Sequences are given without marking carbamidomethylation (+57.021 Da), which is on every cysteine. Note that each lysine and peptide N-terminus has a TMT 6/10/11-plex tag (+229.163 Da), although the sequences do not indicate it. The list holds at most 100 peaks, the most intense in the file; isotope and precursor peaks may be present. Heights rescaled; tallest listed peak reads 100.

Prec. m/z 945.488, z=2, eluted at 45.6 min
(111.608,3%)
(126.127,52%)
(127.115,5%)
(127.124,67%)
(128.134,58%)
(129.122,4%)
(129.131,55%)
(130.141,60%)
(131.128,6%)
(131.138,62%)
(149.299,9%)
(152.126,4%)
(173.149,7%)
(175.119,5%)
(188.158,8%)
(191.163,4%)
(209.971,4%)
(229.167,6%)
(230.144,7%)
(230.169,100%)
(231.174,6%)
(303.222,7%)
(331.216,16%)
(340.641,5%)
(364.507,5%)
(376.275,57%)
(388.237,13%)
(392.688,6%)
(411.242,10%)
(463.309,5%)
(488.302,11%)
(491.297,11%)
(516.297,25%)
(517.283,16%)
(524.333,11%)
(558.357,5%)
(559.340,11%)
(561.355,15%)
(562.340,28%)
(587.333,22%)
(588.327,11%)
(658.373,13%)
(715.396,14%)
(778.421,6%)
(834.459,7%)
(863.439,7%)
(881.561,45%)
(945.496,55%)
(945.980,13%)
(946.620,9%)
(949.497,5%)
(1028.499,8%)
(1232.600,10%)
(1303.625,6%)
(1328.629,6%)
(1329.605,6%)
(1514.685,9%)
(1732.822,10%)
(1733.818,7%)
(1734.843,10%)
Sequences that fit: {"TGQAAGFSYTDAN[+0.9840]K": 0.99}
Molecular formula: C77[13C]8H130N18[15N]2O28 | Explained intensity: 69% | Stretches of unproven order: T10-D11
What each peak is: 126.127 -> tag reporter; 127.124 -> tag reporter; 128.134 -> tag reporter; 129.131 -> tag reporter; 130.141 -> tag reporter; 131.138 -> tag reporter; 230.169 -> whole tag; 231.174 -> whole tag iso1; 303.222 -> a1; 331.216 -> b1; 376.275 -> y1; 388.237 -> b2; 488.302 -> a3; 491.297 -> y2; 516.297 -> b3; 559.340 -> a4; 562.340 -> y3; 587.333 -> b4; 658.373 -> b5; 715.396 -> b6; 778.421 -> y5; 949.497 -> b8; 1028.499 -> y7; 1232.600 -> y9; 1303.625 -> y10; 1328.629 -> b11; 1514.685 -> b13

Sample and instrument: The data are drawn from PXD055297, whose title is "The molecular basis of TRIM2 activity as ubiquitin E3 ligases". The study's record names Homo sapiens and Mus musculus. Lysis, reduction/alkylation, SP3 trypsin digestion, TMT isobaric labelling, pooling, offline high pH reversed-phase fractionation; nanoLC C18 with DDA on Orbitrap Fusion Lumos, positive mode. Enzyme used for proteolysis: trypsin. MS/MS fragmentation: HCD.